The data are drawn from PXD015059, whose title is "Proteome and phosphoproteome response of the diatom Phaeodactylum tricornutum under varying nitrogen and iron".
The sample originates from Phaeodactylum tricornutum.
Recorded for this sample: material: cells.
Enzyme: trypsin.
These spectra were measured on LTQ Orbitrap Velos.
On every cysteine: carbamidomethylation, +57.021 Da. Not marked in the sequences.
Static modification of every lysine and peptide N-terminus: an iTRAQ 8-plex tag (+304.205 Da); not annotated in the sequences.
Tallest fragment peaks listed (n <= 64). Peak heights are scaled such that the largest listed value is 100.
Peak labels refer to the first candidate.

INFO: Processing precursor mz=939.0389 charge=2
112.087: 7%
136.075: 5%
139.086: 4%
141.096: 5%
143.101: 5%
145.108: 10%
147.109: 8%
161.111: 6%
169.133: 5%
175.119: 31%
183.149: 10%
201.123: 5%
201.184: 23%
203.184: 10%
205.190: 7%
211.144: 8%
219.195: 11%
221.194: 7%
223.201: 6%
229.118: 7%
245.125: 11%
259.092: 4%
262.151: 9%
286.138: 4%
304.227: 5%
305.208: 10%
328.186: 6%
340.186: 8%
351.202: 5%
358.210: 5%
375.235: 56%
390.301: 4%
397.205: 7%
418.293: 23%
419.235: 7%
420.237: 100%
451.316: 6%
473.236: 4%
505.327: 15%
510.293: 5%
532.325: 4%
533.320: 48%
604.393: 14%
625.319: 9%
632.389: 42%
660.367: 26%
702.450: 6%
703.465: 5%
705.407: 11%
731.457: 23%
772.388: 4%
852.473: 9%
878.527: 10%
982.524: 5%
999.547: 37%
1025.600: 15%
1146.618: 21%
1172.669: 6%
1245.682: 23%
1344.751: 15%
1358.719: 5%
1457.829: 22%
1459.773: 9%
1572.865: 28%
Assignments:
- 420.237: b1
- 375.235: y3
- 533.320: b2
- 632.389: b3
- 999.547: y9
- 175.119: y1
- 660.367: y6
- 731.457: b4
- 1245.682: y11
- 1457.829: y13
- 1146.618: y10
- 505.327: a2
- 1344.751: y12
- 604.393: a3
- 245.125: y2-NH3
- 878.527: b5
- 183.149: internal-PI-CO
- 262.151: y2
- 625.319: internal-PIEGLD
- 340.186: internal-PIE
- 211.144: internal-PI
- 397.205: internal-PIEG
- 112.087: immonium R-NH3
- 229.118: internal-LD
- 358.210: y3-NH3
- 510.293: internal-PIEGL
- 703.465: a4
- 201.123: internal-LS
- 982.524: y9-NH3
- 286.138: internal-GLD
- 473.236: y4-NH3
- 772.388: y7-NH3
Proposed peptide: DLVVFPIEGLDLSR 99%
Modifications: only the fixed ones | Chemical formula: C79[13C]7H141N20[15N]O25 | Monoisotopic mass: 1876.0613 Da | Bond coverage: 9 of 13 | Observed mass: 1876.063 Da | Residues the ladder does not order: P6-E8, G9-D11